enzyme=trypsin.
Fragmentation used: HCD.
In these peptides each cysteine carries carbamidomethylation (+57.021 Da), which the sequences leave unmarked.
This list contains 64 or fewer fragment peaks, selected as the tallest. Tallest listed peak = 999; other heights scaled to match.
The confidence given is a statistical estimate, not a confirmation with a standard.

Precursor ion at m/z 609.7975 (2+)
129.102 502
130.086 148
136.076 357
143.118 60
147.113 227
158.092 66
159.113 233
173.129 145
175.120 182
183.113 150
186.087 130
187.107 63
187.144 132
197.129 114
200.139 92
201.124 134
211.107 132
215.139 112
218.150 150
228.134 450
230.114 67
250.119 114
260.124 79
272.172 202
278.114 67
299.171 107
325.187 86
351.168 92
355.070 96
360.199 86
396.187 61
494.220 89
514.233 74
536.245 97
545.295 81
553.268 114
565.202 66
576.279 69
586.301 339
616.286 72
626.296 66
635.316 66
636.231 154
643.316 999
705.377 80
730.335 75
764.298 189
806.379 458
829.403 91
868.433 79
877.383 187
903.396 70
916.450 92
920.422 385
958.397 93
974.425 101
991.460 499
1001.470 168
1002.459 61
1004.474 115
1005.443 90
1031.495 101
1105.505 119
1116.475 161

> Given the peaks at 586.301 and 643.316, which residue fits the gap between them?
A residue mass of 57.021, that of glycine (G), matches the observed gap of 57.015.

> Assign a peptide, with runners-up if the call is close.
LNANYGPENAR [high, 99%]

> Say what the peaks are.
136.076 (imm(Y)); 158.092 (y1-NH3); 175.120 (y1); 186.087 (NA internal); 200.139 (a2); 211.107 (b2-NH3); 228.134 (b2); 250.119 (NY-CO internal); 278.114 (NY internal); 299.171 (b3); 360.199 (y3); 396.187 (b4-NH3); 576.279 (b5); 586.301 (y5); 626.296 (y6-NH3); 643.316 (y6); 806.379 (y7); 903.396 (y8-NH3); 920.422 (y8); 974.425 (y9-NH3); 991.460 (y9); 1105.505 (y10)